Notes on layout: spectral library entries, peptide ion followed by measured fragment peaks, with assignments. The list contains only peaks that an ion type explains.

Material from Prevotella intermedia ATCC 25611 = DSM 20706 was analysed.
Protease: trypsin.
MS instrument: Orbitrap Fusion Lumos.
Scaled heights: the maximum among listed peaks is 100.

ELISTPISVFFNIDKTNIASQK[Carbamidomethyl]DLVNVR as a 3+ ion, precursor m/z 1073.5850
pico 175.119 intens. 14 [y1]
pico 183.113 intens. 8 [int IS-H2O]
pico 183.149 intens. 24 [int PI-CO]
pico 201.123 intens. 8 [int IS]
pico 211.144 intens. 14 [int PI]
pico 215.139 intens. 76 [a2]
pico 225.123 intens. 13 [b2-H2O]
pico 243.134 intens. 100 [b2]
pico 262.118 intens. 6 [int FN]
pico 280.165 intens. 14 [int PIS-H2O]
pico 298.176 intens. 18 [int PIS]
pico 338.207 intens. 14 [b3-H2O]
pico 356.218 intens. 16 [b3]
pico 388.230 intens. 20 [y3]
pico 397.245 intens. 12 [int PISV]
pico 409.187 intens. 10 [int FFN]
pico 425.240 intens. 13 [b4-H2O]
pico 487.299 intens. 9 [y4]
pico 526.291 intens. 8 [b5-H2O]
pico 544.310 intens. 8 [int PISVF]
pico 600.383 intens. 48 [y5]
pico 715.410 intens. 20 [y6]
pico 821.965 intens. 9 [y14++]
pico 879.478 intens. 7 [y15++]
pico 900.524 intens. 13 [y7]
pico 993.041 intens. 9 [y17++]
pico 1028.584 intens. 9 [y8]
pico 1066.575 intens. 14 [y18++]
pico 1115.615 intens. 30 [y9]
pico 1131.607 intens. 9 [y19-NH3++]
pico 1140.110 intens. 25 [y19++]
pico 1186.652 intens. 42 [y10]
pico 1189.648 intens. 12 [y20++]
pico 1233.159 intens. 24 [y21++]
pico 1289.701 intens. 6 [y22++]
pico 1299.737 intens. 10 [y11]
pico 1329.223 intens. 7 [y23-H2O++]
pico 1329.721 intens. 17 [y23-NH3++]
pico 1338.229 intens. 60 [y23++]
pico 1388.743 intens. 7 [y24++]
pico 1413.780 intens. 16 [y12]
pico 1432.269 intens. 17 [y25++]
pico 1514.827 intens. 27 [y13]
pico 1642.920 intens. 23 [y14]
pico 1757.946 intens. 24 [y15]
pico 1871.039 intens. 8 [y16]
pico 1985.073 intens. 10 [y17]
Probability correct: 0.90

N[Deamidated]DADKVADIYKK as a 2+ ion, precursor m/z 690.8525
pico 129.102 intens. 100 [y1-H2O]
pico 130.086 intens. 20 [y1-NH3]
pico 136.075 intens. 40 [immonium Y]
pico 147.113 intens. 29 [y1]
pico 203.067 intens. 5 [a2]
pico 231.061 intens. 15 [b2]
pico 275.208 intens. 16 [y2]
pico 300.155 intens. 6 [int ADI]
pico 302.100 intens. 6 [b3]
pico 414.235 intens. 5 [int ADKV]
pico 417.125 intens. 6 [b4]
pico 438.271 intens. 6 [y3]
pico 545.221 intens. 4 [b5]
pico 551.356 intens. 12 [y4]
pico 575.829 intens. 6 [y10++]
pico 644.291 intens. 9 [b6]
pico 666.383 intens. 6 [y5]
pico 681.848 intens. 6 [parent-H2O++]
pico 682.349 intens. 11 [parent-NH3++]
pico 737.420 intens. 18 [y6]
pico 830.354 intens. 15 [b8]
pico 836.487 intens. 19 [y7]
pico 943.434 intens. 8 [b9]
pico 964.586 intens. 10 [y8]
pico 1079.610 intens. 6 [y9]
pico 1106.506 intens. 5 [b10]
Probability correct: 0.98

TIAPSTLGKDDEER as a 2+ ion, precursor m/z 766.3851
pico 157.097 intens. 5 [int PS-CO]
pico 169.097 intens. 5 [int AP]
pico 175.119 intens. 19 [y1]
pico 185.091 intens. 8 [int PS]
pico 187.144 intens. 64 [a2]
pico 215.139 intens. 56 [b2]
pico 286.176 intens. 10 [b3]
pico 304.162 intens. 15 [y2]
pico 433.205 intens. 19 [y3]
pico 456.244 intens. 6 [int PSTLG]
pico 531.757 intens. 9 [y9++]
pico 548.231 intens. 13 [y4]
pico 575.273 intens. 14 [y10++]
pico 623.800 intens. 100 [y11++]
pico 659.318 intens. 58 [y12++]
pico 663.258 intens. 18 [y5]
pico 791.351 intens. 13 [y6]
pico 848.375 intens. 66 [y7]
pico 961.459 intens. 23 [y8]
pico 1062.503 intens. 22 [y9]
pico 1149.542 intens. 32 [y10]
pico 1246.594 intens. 61 [y11]
pico 1317.626 intens. 23 [y12]
Probability correct: 0.99